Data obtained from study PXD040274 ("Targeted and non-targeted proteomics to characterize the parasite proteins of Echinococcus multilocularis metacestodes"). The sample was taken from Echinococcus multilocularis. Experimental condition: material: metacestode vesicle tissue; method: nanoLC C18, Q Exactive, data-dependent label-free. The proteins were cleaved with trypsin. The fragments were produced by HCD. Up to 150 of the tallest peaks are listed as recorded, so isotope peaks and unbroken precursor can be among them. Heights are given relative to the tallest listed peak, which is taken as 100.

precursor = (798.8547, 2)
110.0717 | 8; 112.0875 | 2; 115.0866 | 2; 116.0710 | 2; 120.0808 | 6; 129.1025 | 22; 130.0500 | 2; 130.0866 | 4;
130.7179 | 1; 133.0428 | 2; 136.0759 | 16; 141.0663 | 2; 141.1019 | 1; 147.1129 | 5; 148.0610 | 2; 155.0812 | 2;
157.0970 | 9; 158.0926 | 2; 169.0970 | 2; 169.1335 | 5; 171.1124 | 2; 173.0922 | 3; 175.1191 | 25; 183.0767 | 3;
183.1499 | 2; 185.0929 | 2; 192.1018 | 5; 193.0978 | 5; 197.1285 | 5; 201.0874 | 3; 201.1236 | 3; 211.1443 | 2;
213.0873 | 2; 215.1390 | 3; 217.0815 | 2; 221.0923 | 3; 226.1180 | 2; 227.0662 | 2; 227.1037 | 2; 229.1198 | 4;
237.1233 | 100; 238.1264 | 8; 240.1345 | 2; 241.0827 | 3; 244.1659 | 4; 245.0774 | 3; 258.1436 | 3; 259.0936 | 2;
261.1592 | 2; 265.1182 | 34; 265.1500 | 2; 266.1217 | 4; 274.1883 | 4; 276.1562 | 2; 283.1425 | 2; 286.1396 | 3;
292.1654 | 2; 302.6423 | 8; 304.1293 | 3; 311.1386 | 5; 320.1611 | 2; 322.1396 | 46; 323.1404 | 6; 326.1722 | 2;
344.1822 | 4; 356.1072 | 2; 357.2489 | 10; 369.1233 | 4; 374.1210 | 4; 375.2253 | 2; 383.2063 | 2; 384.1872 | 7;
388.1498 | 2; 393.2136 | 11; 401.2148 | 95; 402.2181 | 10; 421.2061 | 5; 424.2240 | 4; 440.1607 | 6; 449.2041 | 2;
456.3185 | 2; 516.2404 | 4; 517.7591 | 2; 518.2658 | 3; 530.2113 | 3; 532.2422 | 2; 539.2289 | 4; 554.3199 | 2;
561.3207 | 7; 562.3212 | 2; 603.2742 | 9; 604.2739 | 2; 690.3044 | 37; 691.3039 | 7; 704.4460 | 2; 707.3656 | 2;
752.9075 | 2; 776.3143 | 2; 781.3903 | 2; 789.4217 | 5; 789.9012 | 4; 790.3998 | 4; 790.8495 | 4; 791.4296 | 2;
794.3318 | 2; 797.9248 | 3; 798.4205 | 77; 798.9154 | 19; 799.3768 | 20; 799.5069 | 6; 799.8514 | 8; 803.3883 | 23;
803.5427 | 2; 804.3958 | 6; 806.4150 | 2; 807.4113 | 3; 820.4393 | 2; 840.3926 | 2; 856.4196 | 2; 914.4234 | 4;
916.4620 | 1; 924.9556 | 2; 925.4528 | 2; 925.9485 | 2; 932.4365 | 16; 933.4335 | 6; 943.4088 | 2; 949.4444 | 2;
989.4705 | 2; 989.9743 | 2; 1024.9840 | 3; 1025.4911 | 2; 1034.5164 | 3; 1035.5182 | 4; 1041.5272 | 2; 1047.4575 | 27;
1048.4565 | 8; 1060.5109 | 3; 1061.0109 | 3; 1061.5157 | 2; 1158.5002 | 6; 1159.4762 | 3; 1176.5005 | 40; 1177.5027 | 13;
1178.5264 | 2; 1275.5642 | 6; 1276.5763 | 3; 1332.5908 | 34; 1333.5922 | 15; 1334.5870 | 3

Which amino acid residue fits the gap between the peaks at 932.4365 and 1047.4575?
The residue matching the gap of 115.0210 is aspartate (D), residue mass 115.0269.

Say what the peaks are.
112.0875 is imm. R-NH3, 129.1025 is int(GV-CO), 136.0759 is imm. Y, 157.0970 is int(GV), 158.0926 is y1-NH3, 175.1191 is y1, 185.0929 is int(DP-CO), 193.0978 is int(YG-CO), 201.1236 is int(IS), 213.0873 is int(DP), 217.0815 is int(ED-CO), 221.0923 is int(YG), 227.0662 is int(ED-H2O), 227.1037 is int(PE), 229.1198 is int(VE), 237.1233 is a2, 238.1264 is a2 iso1, 245.0774 is int(ED), 265.1182 is b2, 266.1217 is b2 iso1, 286.1396 is int(GVE), 304.1293 is b3-H2O, 320.1611 is int(YGV), 322.1396 is b3, 323.1404 is b3 iso1, 356.1072 is int(EDE-H2O), 374.1210 is int(EDE), 383.2063 is y3-H2O, 384.1872 is y3-NH3, 393.2136 is a4, 401.2148 is y3, 402.2181 is y3 iso1, 421.2061 is b4, 449.2041 is int(YGVE), 516.2404 is y4, 532.2422 is b5-H2O, 603.2742 is y5, 604.2739 is y5 iso1, 690.3044 is y6, 691.3039 is y6 iso1, 776.3143 is b7-H2O, 803.3883 is y7, 804.3958 is y7 iso1, 914.4234 is y8-H2O, 932.4365 is y8, 933.4335 is y8 iso1, 1047.4575 is y9, 1048.4565 is y9 iso1, 1158.5002 is y10-H2O, 1159.4762 is y10-NH3, 1176.5005 is y10, 1177.5027 is y10 iso1, 1275.5642 is y11, 1276.5763 is y11 iso1, 1332.5908 is y12, 1333.5922 is y12 iso1, 1334.5870 is y12 iso2

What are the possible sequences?
TYGVEDEISSDPER
Match probability: 99%

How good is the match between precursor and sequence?
The m/z should be 798.8548 in theory, so the error is -0.2 ppm.

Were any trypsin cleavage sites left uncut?
Zero missed sites.

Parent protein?
Reticulocalbin-3 (EmuJ_000781500, A0A068YDE7), residues 129 to 142.

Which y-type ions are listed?
y1, y3, y4, y5, y6, y7, y8, y9, y10, y11 and y12.